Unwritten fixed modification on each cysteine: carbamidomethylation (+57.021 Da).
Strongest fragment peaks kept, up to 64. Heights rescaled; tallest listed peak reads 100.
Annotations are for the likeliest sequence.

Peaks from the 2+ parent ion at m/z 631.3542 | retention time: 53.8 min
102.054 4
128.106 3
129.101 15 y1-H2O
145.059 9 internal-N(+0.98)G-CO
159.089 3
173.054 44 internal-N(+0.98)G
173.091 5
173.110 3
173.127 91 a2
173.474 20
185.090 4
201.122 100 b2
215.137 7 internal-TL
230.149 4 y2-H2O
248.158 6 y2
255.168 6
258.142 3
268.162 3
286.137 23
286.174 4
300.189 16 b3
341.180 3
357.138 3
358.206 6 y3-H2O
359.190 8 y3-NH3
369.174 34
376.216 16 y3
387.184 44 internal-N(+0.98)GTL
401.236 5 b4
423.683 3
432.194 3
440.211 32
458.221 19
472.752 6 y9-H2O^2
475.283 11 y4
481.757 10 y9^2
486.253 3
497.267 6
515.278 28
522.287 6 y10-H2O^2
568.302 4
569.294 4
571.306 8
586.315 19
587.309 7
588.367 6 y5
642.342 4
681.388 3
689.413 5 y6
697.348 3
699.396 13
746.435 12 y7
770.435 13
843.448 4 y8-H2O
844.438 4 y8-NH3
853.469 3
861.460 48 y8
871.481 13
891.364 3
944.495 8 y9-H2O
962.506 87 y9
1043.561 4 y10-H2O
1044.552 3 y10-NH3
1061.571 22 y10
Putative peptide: SLVTN(+0.98)GTLVQTK (prob. 0.98)
Modifications: deamidation on N5
Elemental formula: C54H96N14O20
Monoisotopic mass: 1260.6925 Da
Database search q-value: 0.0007
Measured neutral mass: 1260.694 Da

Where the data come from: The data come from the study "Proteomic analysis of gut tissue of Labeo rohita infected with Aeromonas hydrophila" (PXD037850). Organism(s): Labeo rohita. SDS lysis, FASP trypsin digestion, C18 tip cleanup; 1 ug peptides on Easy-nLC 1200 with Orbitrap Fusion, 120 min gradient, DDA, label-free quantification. Recorded for this sample: material: intestine tissue; treatment: vehicle (PBS injection); time: 48 hours post infection. The proteins had been digested by trypsin. Spectra from Orbitrap Fusion, fragmentation method HCD.